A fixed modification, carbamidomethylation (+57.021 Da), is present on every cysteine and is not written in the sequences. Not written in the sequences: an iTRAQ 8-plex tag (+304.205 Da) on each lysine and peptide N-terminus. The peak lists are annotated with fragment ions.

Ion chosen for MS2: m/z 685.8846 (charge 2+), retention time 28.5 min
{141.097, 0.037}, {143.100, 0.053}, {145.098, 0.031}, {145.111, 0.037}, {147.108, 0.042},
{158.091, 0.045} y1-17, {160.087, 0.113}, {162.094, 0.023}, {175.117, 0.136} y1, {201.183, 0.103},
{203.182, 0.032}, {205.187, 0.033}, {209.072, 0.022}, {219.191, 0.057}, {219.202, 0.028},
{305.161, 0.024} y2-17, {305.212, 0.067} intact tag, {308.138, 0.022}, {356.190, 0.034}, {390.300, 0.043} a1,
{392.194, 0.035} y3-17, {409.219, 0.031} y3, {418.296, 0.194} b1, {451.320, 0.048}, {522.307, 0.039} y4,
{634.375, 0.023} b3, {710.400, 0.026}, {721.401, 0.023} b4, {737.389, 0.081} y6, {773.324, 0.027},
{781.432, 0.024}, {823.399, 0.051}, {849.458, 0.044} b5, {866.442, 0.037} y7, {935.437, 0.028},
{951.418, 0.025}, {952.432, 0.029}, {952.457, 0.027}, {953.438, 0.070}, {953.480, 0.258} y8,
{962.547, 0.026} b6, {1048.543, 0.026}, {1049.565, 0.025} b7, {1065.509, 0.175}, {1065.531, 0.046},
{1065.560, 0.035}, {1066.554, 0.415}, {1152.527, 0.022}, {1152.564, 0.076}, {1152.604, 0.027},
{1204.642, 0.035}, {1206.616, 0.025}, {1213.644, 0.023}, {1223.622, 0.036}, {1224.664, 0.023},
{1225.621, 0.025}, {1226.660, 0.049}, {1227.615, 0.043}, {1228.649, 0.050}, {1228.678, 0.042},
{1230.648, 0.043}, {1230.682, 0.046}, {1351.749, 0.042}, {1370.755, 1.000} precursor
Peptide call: LSESQLSFR (very strong)
PTMs: only the fixed ones; Formula: C53[13C]7H99N16[15N]O19; Theoretical neutral mass: 1369.7508 Da; Share of listed intensity explained: 48%; Backbone bonds with an ion: 8 of 8; Source protein: RNA-binding protein 14 (Rbm14, Q8C2Q3); Residues: 617-625; Order not fixed by the main ion series: none

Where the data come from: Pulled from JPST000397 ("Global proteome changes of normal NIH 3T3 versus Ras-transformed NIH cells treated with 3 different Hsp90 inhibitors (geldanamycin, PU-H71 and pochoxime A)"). The sample analysed here came from Mus musculus. The sample: material: cultured fibroblast cells; time: 24 h treatment; medium: DMEM with 10% fetal bovine serum; mixed in run: normal NIH-3T3 and Ras-transformed NIH-3T3 cells treated with vehicle (DMSO), geldanamycin, PU-H71 or pochoxime A. The digestion used trypsin. Acquisition was done on TripleTOF 5600.